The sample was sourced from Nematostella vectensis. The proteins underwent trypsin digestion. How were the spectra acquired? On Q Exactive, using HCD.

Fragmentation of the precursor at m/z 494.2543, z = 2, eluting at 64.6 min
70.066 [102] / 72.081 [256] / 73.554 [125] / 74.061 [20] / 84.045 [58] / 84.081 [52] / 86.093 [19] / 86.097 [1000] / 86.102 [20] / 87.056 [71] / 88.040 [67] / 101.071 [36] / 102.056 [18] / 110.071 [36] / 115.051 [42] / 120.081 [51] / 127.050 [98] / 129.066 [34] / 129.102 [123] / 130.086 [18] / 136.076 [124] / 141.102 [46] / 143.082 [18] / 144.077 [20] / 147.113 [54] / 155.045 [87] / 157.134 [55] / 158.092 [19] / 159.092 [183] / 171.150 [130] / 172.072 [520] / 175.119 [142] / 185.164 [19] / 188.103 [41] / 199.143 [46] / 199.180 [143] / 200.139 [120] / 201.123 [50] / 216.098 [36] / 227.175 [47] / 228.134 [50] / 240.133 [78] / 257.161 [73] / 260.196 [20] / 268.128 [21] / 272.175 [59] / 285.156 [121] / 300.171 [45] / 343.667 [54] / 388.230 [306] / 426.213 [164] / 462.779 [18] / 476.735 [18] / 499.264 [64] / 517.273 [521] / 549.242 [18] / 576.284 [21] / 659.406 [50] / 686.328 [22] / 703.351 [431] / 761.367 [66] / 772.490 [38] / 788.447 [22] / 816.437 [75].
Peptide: GNLWEGGVR
Probability correct: 99%
Elemental formula: C43H66N14O13; Explained intensity: 67%; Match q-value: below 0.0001; Precursor neutral mass: 986.494 Da
Peak identities: 175.12 [y1]; 388.23 [y4]; 517.27 [y5]; 703.35 [y6]; 816.44 [y7]; 172.07 [b2]; 285.16 [b3]; 158.09 [y1-17]; 499.26 [y5-18]; 686.33 [y6-17]; 343.67 [y6-17^2]; 155.05 [b2-17]; 268.13 [b3-17]; 144.08 [a2]; 257.16 [a3]; 115.05 [internal GG]; 200.14 [internal NL-28]; 228.13 [internal NL]; 272.18 [internal LW-28]; 300.17 [internal LW]; 72.08 [imm. V]; 84.05 [imm. E-18]; 86.10 [imm. L/I]; 87.06 [imm. N]; 102.06 [imm. E]; 159.09 [imm. W]